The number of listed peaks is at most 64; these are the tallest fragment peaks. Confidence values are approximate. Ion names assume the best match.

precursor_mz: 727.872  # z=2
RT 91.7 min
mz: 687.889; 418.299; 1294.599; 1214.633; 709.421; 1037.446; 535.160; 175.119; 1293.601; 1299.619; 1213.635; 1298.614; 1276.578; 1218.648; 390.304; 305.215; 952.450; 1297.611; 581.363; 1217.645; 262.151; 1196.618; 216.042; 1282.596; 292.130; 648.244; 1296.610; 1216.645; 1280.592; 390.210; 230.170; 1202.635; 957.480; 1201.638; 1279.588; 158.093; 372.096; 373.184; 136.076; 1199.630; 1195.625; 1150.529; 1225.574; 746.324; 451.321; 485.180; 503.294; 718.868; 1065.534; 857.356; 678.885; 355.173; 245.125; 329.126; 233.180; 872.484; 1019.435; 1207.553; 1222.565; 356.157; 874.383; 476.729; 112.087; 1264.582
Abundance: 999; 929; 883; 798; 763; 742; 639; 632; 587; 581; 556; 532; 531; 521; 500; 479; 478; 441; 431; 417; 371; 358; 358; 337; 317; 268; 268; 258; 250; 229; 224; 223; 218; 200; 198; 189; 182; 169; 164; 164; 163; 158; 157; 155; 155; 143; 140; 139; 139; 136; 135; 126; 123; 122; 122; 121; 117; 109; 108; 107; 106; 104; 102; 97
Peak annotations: {"175.12": "y1", "262.15": "y2", "390.21": "y3", "503.29": "y4", "746.32": "y5", "874.38": "y6", "1037.45": "y7", "418.30": "b1", "581.36": "b2", "709.42": "b3", "952.45": "b4", "1065.53": "b5", "158.09": "y1-NH3", "245.13": "y2-NH3", "373.18": "y3-NH3", "857.36": "y6-NH3", "1019.44": "y7-H2O", "390.30": "a1", "678.89": "prec-H3PO4++", "718.87": "prec-H2O++", "485.18": "int(QY(ph)I)", "535.16": "int(YQY(ph))", "648.24": "int(YQY(ph)I)", "112.09": "imm R-NH3", "136.08": "imm Y", "216.04": "imm Y(ph)", "305.22": "intact tag"}
Top candidate: (tmtpro)-IYQY(ph)IQSR
P(correct): 0.99
Mods: a TMTpro tag on the N-terminus and phosphorylation on Y4; Monoisotopic mass: 1453.7291 Da; Matched intensity: 43%; Cleavages seen: 7 of 7; Precursor neutral mass: 1453.729 Da

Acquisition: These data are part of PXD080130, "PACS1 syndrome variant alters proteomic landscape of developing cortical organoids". The sample under study is from Homo sapiens. Organoids were sonicated and digested with trypsin on S-Traps, then labelled in five TMTpro 16-plexes with a pooled reference channel. Peptides were split for high-pH reverse-phase fractionation (8 fractions) and Fe-NTA phosphopeptide enrichment (5 fractions), then analysed on an Orbitrap Fusion Lumos. Experimental condition: material: cortical organoids. The sample was digested using trypsin. Note that the data were acquired on Orbitrap Fusion Lumos with HCD fragmentation.